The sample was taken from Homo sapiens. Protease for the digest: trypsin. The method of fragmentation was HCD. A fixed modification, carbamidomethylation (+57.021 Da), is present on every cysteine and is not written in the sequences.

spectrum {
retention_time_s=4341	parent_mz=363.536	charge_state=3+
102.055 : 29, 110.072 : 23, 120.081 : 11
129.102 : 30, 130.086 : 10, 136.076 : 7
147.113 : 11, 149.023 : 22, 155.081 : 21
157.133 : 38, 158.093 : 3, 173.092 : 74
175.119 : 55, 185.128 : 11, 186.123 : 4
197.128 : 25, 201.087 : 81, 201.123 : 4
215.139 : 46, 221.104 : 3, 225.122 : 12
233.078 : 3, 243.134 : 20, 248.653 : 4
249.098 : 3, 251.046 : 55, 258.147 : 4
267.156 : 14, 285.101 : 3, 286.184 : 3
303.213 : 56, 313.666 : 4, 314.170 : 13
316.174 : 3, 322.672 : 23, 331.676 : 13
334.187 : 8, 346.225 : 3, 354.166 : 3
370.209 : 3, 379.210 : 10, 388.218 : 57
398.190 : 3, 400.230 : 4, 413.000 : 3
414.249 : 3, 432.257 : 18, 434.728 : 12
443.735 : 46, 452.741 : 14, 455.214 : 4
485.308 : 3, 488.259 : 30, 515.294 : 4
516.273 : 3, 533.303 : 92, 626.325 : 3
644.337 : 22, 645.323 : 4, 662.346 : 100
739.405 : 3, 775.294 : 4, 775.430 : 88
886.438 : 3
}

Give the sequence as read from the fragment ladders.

The neutral mass is 1087.586 Da for the 3+ precursor at m/z 363.536.

y series read C-terminus first; origin at water plus a proton (19.018):
y1 175.119: +156.101 = R
y2 303.213: +128.094 = K
y3 432.257: +129.044 = E
y4 533.303: +101.046 = T
y5 662.346: +129.043 = E
y6 775.430: +113.084 = L/I
Step from the last y ion to MH+: 313.16 = an unresolved gap

b series, N-terminal residue first, counted from a proton (1.007):
b2 185.128: +184.121 = tentatively A + L/I, order unknown
b3 314.170: +129.042 = E

From these steps alone: [184.121 Da]ELETEKR. Mass does not tell L from I, so L stands for either.

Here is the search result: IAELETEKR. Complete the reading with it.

The gap of 184.121 is IA, calculated 184.121.
The peptide's calculated mass is 1087.587 Da.

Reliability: confident
Peak assignments: 102.055 Imm-E | 157.133 a2 | 158.093 y1-17 | 173.092 internal AE-28 | 175.119 y1 | 185.128 b2 | 201.087 internal AE | 215.139 internal EL-28 | 225.122 internal EL-18 | 243.134 internal EL | 258.147 y4-18^2 | 267.156 y4^2 | 286.184 y2-17 | 303.213 y2 | 314.170 b3 | 322.672 y5-18^2 | 331.676 y5^2 | 379.210 y6-18^2 | 388.218 y6^2 | 414.249 y3-18 | 432.257 y3 | 443.735 y7-18^2 | 452.741 y7^2 | 488.259 y8^2 | 515.294 y4-18 | 516.273 y4-17 | 533.303 y4 | 644.337 y5-18 | 645.323 y5-17 | 662.346 y5 | 775.430 y6